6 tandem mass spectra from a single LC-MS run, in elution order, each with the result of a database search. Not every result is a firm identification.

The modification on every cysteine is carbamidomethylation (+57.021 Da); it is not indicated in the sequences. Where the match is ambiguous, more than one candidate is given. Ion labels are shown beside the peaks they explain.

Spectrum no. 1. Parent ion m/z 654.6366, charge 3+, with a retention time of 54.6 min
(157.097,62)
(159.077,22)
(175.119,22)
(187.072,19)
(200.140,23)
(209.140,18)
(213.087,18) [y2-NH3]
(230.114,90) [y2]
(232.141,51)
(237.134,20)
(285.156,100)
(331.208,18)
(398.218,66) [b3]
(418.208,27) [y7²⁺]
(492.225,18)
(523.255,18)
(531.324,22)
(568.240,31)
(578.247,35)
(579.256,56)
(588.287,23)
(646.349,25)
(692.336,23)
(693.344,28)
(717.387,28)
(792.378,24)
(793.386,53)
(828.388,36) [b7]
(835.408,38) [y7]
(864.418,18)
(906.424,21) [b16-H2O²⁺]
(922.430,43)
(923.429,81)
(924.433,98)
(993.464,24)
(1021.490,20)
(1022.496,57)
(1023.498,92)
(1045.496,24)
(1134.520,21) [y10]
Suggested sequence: LFHVSEDPSDPNEKHPN [0.85]; something unlisted [0.15]
Modifications: none
Formula: C85H124N24O30
Theoretical neutral mass: 1960.8915 Da
Precursor neutral mass: 1960.888 Da
Cleavage: one end was not made by the enzyme
Order taken from the database: L1-H3, V4-D7, P8-D10, P11-H15, P16-N17

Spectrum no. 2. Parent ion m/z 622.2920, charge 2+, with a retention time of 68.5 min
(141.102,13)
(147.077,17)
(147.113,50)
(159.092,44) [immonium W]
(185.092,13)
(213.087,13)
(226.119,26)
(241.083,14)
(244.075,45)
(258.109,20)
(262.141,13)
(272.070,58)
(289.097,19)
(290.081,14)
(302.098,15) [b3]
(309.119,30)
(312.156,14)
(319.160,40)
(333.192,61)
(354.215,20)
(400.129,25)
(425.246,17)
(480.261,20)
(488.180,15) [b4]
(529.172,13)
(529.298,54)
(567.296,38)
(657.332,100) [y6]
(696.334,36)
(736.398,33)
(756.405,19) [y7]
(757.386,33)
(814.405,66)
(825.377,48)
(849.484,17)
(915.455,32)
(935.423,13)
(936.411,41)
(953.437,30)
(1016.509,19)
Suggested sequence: N(deam)GEWVPSNPSR [0.45]; something unlisted [0.55]
Precursor neutral mass: 1242.569 Da

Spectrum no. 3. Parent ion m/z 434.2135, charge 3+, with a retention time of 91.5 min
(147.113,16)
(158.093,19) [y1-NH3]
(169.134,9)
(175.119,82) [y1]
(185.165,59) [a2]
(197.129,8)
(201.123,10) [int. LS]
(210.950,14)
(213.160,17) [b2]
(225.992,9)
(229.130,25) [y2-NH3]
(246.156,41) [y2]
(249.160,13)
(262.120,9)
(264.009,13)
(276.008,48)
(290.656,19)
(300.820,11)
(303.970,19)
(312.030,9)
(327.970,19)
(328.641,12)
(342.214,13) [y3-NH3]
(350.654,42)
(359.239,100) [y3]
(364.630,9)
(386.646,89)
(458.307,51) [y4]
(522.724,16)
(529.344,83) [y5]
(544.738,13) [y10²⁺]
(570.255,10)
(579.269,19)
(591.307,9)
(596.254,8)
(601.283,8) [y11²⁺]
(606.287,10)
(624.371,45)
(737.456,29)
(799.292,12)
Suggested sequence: VLSSMTDAVLAR with a calcium ion in place of two protons (+37.947 Da); the site is not settled [0.90]
Precursor neutral mass: 1299.619 Da

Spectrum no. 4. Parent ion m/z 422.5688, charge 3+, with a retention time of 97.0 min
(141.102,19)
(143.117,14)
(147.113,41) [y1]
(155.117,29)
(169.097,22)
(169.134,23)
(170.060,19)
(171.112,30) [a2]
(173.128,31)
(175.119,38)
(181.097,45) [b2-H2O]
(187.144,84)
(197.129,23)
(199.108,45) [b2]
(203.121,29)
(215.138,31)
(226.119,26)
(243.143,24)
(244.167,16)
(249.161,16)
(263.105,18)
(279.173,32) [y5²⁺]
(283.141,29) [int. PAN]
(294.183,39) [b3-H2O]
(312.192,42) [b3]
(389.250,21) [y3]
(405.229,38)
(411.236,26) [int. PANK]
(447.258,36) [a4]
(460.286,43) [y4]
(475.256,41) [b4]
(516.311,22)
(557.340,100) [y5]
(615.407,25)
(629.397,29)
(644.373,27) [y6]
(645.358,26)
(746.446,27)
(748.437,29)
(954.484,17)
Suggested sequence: PTIYFSPANKK [0.99]
Modifications: none
Formula: C60H92N14O16
Theoretical neutral mass: 1264.6816 Da
Precursor neutral mass: 1264.685 Da
Cleavage: one end was not made by the enzyme
Order taken from the database: P1-T2, N9-K10

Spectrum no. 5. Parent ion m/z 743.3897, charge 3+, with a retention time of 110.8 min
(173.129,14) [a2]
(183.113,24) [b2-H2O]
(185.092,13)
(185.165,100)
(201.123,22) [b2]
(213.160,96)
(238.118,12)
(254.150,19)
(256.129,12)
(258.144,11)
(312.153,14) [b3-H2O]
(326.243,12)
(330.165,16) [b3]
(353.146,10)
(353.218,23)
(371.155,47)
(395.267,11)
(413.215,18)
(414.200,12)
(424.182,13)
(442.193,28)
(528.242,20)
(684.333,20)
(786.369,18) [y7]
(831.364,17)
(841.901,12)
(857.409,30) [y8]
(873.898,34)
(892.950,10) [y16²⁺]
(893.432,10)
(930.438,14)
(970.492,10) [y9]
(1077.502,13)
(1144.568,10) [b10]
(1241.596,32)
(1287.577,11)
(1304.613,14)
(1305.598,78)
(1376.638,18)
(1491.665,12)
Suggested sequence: LSEITDLKDELLAAEHSQSK at M+1 [0.90]
Modifications: none
Formula: C95H159N25O36
Theoretical neutral mass: 2226.1380 Da
Precursor neutral mass: 2227.147 Da (M+1 peak)
Order taken from the database: L1-S2, T5-E10, A14-K20

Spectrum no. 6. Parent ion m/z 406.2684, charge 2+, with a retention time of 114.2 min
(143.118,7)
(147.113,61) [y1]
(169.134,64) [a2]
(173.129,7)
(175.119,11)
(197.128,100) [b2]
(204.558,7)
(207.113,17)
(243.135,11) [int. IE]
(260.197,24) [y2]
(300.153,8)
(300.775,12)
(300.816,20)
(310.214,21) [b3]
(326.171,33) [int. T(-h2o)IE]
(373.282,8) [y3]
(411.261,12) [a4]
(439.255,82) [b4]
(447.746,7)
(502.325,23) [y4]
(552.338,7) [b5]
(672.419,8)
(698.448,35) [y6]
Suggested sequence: IT(-h2o)IEILK [0.90]
Modifications: dehydration on T2
Formula: C39H70N8O10
Theoretical neutral mass: 810.5215 Da
Precursor neutral mass: 810.522 Da
Order taken from the database: none

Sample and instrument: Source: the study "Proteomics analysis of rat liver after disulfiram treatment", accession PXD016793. Sample organism: Rattus norvegicus. Sample details: strain: Sprague-Dawley; material: liver; treatment: none (standard diet alone); dose: 0 mg/kg body weight; medium: standard diet; time: 12 weeks. Peptides were generated by digestion with trypsin. Instrument = Q Exactive; fragmentation = HCD.